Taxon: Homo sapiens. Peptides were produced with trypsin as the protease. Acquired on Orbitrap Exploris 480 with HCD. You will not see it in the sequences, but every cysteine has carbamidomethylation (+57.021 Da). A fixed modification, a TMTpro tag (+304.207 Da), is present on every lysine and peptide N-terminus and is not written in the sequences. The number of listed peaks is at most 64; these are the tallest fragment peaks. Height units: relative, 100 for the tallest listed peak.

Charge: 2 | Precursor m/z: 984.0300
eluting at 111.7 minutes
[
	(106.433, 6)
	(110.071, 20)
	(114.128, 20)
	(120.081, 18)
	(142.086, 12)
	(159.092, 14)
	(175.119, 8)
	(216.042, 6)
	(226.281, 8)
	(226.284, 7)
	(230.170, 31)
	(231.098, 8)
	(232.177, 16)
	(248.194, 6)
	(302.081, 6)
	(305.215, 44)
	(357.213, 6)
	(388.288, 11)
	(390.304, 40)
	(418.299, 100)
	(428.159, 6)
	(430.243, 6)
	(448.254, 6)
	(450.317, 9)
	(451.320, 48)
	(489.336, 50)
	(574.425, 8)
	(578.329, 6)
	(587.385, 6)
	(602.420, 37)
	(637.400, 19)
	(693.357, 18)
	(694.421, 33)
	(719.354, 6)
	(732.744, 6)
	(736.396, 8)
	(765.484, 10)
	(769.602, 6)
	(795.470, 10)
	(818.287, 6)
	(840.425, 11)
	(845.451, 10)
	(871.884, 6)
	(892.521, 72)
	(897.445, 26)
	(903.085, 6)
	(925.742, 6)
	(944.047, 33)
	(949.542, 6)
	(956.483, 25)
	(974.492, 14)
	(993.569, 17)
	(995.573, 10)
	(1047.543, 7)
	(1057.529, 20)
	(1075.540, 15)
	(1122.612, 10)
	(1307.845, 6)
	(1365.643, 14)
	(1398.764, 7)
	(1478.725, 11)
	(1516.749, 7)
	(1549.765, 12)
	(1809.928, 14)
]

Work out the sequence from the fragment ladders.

Precursor m/z = 984.0300, charge = 2+, neutral mass = 1966.045 Da.

y ladder, read from the C-terminal end, beginning with water plus a proton (19.018):
y1 451.320: +432.302 = K(+304.21)
y2 637.400: +186.080 = W
y3 694.421: +57.021 = G
y4 795.470: +101.049 = T
y5 892.521: +97.051 = P
y6 993.569: +101.048 = T
y7 1122.612: +129.043 = E
y8 1365.643: +243.031 = Y(+79.97)
y9 1478.725: +113.082 = L/I
y10 1549.765: +71.040 = A
Spacing between the final y ion and MH+: 417.29 = L/I with the terminal +304.21

The b series goes from the N-terminus, and its starting value is a proton (1.007):
b1 418.299: +417.292 = L/I with the terminal +304.21
b2 489.336: +71.037 = A
b3 602.420: +113.084 = L/I
b4 845.451: +243.031 = Y(+79.97)
b5 974.492: +129.041 = E
b6 1075.540: +101.048 = T
b 1516.749: +441.209 = residues not identified by this step
MH+ minus water minus the last b ion: 432.29 = K(+304.21)

The assignment is IALY[Phospho]ETPTGWK, and calculation gives its mass as 1966.046 Da. Telling L from I takes more than these masses.

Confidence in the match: confident
Labelled peaks: W immonium 159.09, Y(ph) immonium 216.04, int ET 231.10, tag ion 305.22, a1 390.30, b1 418.30, int ALY[Phospho] 428.16, y1 451.32, b2 489.34, a3 574.43, b3 602.42, y2 637.40, y3 694.42, y4 795.47, b4 845.45, y5 892.52, b5-H2O 956.48, b5 974.49, y6 993.57, a6 1047.54, b6-H2O 1057.53, b6 1075.54, y7 1122.61, y8 1365.64, y9 1478.73, b10 1516.75, y10 1549.77